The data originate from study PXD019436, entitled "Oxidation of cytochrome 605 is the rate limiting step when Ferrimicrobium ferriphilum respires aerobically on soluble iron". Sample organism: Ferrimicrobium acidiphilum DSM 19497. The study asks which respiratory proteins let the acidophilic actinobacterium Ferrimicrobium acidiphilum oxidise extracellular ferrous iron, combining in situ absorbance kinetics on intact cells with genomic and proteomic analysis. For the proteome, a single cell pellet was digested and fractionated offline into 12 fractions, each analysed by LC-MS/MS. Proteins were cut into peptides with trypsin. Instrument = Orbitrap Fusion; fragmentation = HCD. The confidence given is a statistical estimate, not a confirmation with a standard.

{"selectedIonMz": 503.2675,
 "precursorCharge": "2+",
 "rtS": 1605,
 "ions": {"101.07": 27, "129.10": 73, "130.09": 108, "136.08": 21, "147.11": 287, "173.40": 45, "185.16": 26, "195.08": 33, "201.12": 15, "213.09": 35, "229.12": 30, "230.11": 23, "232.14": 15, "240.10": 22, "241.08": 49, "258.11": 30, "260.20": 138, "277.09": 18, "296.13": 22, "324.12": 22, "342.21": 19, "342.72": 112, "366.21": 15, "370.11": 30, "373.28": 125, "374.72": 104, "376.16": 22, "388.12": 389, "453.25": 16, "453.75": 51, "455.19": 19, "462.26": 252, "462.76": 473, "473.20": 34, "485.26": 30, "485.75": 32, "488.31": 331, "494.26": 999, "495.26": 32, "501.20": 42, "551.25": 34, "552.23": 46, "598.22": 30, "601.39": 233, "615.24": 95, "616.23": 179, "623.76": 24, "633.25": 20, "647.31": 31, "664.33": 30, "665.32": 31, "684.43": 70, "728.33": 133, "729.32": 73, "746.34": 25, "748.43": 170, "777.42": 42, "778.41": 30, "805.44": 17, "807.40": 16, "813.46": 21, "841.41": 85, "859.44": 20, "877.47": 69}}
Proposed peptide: QEM(ox)IDLIK 99%
Mods: oxidation on M3; Intensity explained: 72%; Cleavages seen: 7 of 7; Source protein: DUF948 domain-containing protein (FEAC_02930, A0A0D8FXP8); Location: 40-47; Protein's organism: Ferrimicrobium acidiphilum; Order taken from the database: none
Fragment ions:
p-H2O²⁺: 494.26
b3-NH3: 388.12
y4: 488.31
y1: 147.11
y5: 601.39
b5-NH3: 616.23
y6: 748.43
y2: 260.20
b6-H2O: 728.33
y3: 373.28
y6-CH4SO²⁺: 342.72
y1-NH3: 130.09
y6²⁺: 374.72
b5-H2O: 615.24
b7-H2O: 841.41
b6-NH3: 729.32
y1-H2O: 129.10
y6-CH4SO: 684.43
y7: 877.47
b2-NH3: 241.08
b4-NH3: 501.20
b2: 258.11
internal ID: 229.12
a1: 101.07
b6: 746.34
a2: 230.11
internal M(ox)ID: 376.16
b2-H2O: 240.10
b5: 633.25
internal EM(ox): 277.09
internal ID-CO: 201.12
y6-NH3²⁺: 366.21